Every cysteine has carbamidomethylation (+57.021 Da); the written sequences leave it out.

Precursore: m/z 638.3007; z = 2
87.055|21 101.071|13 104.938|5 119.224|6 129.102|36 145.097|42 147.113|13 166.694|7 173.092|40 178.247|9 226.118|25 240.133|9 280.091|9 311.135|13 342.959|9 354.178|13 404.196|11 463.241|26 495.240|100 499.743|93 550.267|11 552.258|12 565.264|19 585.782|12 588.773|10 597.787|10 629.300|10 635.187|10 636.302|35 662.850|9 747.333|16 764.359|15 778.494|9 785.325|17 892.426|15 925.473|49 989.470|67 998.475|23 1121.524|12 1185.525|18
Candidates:
* TANPQQAE[Methyl]QM[Oxidation]K | 0.90
Molecular formula: C51H86N16O20S
Monoisotopic mass: 1274.5925 Da
Bonds covered: 7 of 10
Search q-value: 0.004
Annotation:
- 87.055: Imm-N
- 101.071: Imm-Q
- 129.102: y1-H2O
- 145.097: a2
- 147.113: y1
- 173.092: b2
- 226.118: internal PQ
- 354.178: internal PQQ
- 404.196: y3-H2O
- 463.241: y8-CH4SO 2+
- 495.240: y8 2+
- 552.258: y9 2+
- 565.264: y4
- 629.300: precursor-H2O 2+
- 636.302: y5
- 747.333: y6-NH3
- 764.359: y6
- 892.426: y7
- 925.473: y8-CH4SO
- 989.470: y8

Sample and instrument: This sample is of Prevotella intermedia ATCC 25611 = DSM 20706 origin. Experimental condition: strain: ATCC 25611. The digesting enzyme was trypsin. MS/MS acquired on Orbitrap Fusion Lumos.